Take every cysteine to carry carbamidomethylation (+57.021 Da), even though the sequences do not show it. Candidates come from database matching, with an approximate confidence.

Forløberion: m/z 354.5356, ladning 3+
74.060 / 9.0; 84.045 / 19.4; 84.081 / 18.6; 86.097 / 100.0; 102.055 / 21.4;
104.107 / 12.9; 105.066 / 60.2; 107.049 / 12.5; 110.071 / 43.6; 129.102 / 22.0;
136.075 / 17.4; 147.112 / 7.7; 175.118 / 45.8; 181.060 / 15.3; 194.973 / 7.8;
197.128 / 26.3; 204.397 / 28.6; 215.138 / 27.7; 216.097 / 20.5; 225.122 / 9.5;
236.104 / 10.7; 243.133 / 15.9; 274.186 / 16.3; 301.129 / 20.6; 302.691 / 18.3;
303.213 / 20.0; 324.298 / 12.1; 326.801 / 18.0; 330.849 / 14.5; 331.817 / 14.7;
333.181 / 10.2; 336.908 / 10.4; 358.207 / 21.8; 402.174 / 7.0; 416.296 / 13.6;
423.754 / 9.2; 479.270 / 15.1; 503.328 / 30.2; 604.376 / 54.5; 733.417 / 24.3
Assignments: 86.097 (imm. L/I), 604.376 (y5), 175.118 (y1), 503.328 (y4), 215.138 (int(LE-CO)), 733.417 (y6), 358.207 (y6-H2O++), 102.055 (imm. E), 216.097 (b2), 303.213 (y2), 84.045 (imm. E-H2O), 84.081 (imm. K-NH3), 302.691 (y5++), 243.133 (int(LE)), 479.270 (y8-NH3++), 416.296 (y3), 225.122 (int(LE-H2O)), 423.754 (y7++), 74.060 (imm. T)
Peptide call: SQLETSLKR [confident]
Modified residues: none
Calculated monoisotopic mass: 1060.5877 Da
Precursor mass error: -2.5 ppm
Share of listed intensity explained: 56%
Bond coverage: 7 of 8
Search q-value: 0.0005
Order taken from the database: S1-Q2

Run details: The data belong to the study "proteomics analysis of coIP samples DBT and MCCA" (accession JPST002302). Taxon: Mus musculus. Experimental condition: treatment: anti-DBT antibody pull-down. Digestion protease: trypsin. The measurements used Q Exactive as the mass spectrometer and HCD for fragmentation.